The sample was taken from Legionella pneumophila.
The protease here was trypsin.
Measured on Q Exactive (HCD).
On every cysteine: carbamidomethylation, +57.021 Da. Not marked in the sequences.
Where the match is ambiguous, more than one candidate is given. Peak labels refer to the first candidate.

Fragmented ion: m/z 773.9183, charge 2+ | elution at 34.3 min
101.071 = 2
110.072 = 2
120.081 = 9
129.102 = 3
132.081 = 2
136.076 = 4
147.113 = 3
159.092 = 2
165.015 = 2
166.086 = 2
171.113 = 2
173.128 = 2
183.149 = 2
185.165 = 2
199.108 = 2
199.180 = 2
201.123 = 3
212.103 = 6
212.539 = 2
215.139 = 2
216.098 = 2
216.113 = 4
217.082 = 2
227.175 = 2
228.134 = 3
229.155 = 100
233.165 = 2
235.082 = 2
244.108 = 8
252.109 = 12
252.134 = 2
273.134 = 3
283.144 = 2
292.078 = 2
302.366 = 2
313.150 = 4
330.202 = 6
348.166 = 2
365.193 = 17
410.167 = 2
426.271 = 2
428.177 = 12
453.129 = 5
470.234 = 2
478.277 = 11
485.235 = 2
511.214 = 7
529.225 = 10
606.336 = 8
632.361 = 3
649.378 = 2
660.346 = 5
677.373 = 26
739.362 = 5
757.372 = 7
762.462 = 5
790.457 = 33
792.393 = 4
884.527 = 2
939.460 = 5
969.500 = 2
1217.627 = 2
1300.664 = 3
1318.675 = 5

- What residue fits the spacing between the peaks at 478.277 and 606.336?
  Taking the difference yields 128.059, in agreement with glutamine (Q), residue mass 128.059.

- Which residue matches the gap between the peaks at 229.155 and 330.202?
  A difference of 101.047 is observed; it matches threonine (T), residue mass 101.048.

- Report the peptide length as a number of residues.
  It has 14 residues.

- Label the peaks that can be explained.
  229.155 y2, 330.202 y3, 757.372 y7, 252.109 b2, 365.193 b3, 478.277 b4, 606.336 b5, 677.373 b6, 790.457 b7, 1217.627 b11, 1318.675 b12, 739.362 y7-H2O, 235.082 b2-NH3, 348.166 b3-NH3, 660.346 b6-NH3, 1300.664 b12-H2O, 649.378 a6, 762.462 a7, 171.113 internal TP-CO, 199.108 internal TP, 199.180 internal LI-CO, 212.103 internal PN, 216.098 internal NT, 217.082 internal TD, 227.175 internal LI, 313.150 internal PNT, 426.271 internal LIQA, 428.177 internal PNTD, 529.225 internal PNTDT, 101.071 Imm-Q, 110.072 Imm-H

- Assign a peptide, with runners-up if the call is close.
  1. NHLIQALPNTDTPL - 0.99